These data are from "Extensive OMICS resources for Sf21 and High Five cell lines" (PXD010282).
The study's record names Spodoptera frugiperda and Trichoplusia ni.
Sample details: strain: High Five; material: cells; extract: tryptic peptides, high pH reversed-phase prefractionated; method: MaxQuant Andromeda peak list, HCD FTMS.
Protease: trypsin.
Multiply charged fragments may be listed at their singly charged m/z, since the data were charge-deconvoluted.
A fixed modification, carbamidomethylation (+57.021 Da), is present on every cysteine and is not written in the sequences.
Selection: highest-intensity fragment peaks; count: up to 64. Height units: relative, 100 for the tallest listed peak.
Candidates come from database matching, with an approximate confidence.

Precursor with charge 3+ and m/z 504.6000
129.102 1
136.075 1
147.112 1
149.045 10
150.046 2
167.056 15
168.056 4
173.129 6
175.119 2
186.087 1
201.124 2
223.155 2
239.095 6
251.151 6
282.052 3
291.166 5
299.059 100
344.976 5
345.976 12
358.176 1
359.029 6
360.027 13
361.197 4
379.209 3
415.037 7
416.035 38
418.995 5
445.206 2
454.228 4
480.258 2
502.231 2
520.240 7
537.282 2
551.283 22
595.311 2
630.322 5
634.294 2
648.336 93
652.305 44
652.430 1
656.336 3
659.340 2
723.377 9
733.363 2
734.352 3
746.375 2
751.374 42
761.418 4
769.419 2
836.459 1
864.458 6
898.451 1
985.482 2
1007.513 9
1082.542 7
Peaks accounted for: 129.10 is y1-H2O | 136.08 is immonium Y | 147.11 is y1 | 223.16 is a2 | 251.15 is b2 | 291.17 is y3 | 358.18 is internal PPY | 361.20 is b3-H2O | 379.21 is b3 | 445.21 is internal PPYS | 454.23 is y4 | 480.26 is b4 | 502.23 is internal PPYSG | 537.28 is b5 | 551.28 is y5 | 630.32 is y6-H2O | 634.29 is b6-H2O | 648.34 is y6 | 652.31 is b6 | 723.38 is a7 | 733.36 is b7-H2O | 734.35 is b7-NH3 | 751.37 is b7 | 761.42 is y7 | 836.46 is a8 | 864.46 is b8
What it could be:
* HLQTGDVLPPYSGK - almost certain
Modified residues: none; Explained intensity: 50%; Bonds covered: 11 of 13; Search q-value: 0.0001; Protein match: Pyrimidodiazepine synthase-like (LOC113501099, A0A7E5WB72); Position in protein: 5-18; Species: Trichoplusia ni; Observed mass: 1510.778 Da; Order not shown by the fragments: H1-L2, S12-G13